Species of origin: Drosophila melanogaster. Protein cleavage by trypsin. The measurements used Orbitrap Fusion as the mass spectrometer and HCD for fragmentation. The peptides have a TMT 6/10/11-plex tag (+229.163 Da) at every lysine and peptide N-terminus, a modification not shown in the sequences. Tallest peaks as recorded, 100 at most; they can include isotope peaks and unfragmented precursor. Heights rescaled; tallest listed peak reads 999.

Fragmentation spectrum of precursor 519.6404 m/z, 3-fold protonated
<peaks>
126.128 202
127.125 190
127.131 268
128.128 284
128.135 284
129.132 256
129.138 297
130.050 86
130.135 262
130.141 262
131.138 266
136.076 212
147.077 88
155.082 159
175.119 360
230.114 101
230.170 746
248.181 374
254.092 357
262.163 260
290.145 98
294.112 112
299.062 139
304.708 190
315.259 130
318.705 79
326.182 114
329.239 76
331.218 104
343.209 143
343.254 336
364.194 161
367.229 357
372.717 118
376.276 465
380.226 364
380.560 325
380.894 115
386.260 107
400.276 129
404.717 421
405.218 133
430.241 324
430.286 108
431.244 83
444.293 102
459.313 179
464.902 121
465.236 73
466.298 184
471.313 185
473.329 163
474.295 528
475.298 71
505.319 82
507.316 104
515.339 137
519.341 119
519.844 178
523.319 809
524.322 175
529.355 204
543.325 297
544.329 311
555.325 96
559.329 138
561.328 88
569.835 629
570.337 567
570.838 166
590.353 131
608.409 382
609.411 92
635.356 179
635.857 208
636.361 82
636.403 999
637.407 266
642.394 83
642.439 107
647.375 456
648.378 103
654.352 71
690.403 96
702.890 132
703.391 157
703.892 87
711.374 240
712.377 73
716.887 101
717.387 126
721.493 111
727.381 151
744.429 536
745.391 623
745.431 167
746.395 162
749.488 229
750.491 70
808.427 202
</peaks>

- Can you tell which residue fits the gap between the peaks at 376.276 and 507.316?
  With a residue mass of 131.040, methionine (M) matches the gap of 131.040.

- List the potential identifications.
  HVGLIPGM[Oxidation]MK
How sure: 99%
Alternative assignments: none close

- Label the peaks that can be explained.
  126.128 [reporter]; 127.125 [reporter]; 127.131 [reporter]; 128.128 [reporter]; 128.135 [reporter]; 129.132 [reporter]; 129.138 [reporter]; 130.135 [reporter]; 130.141 [reporter]; 131.138 [reporter]; 230.170 [tag ion]; 262.163 [b3++]; 318.705 [b4++]; 367.229 [b1+]; 372.717 [y5-CH4SO++]; 376.276 [y1+]; 404.717 [y5++]; 405.218 [y5++ 13C]; 466.298 [b2+]; 507.316 [y2+]; 523.319 [b3+]; 524.322 [b3+ 13C]; 590.353 [y3-CH4SO+]; 608.409 [a4+]; 609.411 [a4+ 13C]; 636.403 [b4+]; 637.407 [b4+ 13C]; 647.375 [y4-CH4SO+]; 648.378 [y4-CH4SO+ 13C]; 654.352 [y3+]; 711.374 [y4+]; 712.377 [y4+ 13C]; 721.493 [a5+]; 744.429 [y5-CH4SO+]; 745.431 [y5-CH4SO+ 13C]; 749.488 [b5+]; 750.491 [b5+ 13C]; 808.427 [y5+]

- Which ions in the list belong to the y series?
  y1, y2, y3, y4 and y5.